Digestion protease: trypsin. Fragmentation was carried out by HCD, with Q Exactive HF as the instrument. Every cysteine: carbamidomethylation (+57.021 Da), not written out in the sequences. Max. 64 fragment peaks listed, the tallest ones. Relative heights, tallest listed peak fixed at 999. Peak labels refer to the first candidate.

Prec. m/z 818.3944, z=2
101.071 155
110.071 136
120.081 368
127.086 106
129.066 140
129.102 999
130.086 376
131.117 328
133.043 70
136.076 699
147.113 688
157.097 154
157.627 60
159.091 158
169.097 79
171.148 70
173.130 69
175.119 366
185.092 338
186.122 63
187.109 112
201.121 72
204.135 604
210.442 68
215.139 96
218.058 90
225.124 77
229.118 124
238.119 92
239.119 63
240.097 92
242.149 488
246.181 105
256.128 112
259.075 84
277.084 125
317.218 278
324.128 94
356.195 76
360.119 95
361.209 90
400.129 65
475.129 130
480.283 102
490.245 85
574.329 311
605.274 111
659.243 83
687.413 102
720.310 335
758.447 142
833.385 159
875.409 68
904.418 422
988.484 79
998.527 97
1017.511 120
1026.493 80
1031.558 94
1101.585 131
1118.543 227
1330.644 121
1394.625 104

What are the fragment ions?
147.113: y1, 246.181: y2, 361.209: y3, 490.245: y4, 605.274: y5, 720.310: y6, 833.385: y7, 904.418: y8, 1017.511: y9, 1118.543: y10, 1394.625: y12, 242.149: b2, 129.102: y1-H2O, 130.086: y1-NH3, 225.124: b2-NH3, 475.129: int(DDED), 101.071: imm. Q

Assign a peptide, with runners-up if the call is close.
LQM(ox)ETLAIDDEDVK
Certainty: 99%
Next best: none in contention

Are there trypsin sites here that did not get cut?
None present.

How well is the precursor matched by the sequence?
Theoretical m/z = 818.3927, thus error = +2.0 ppm.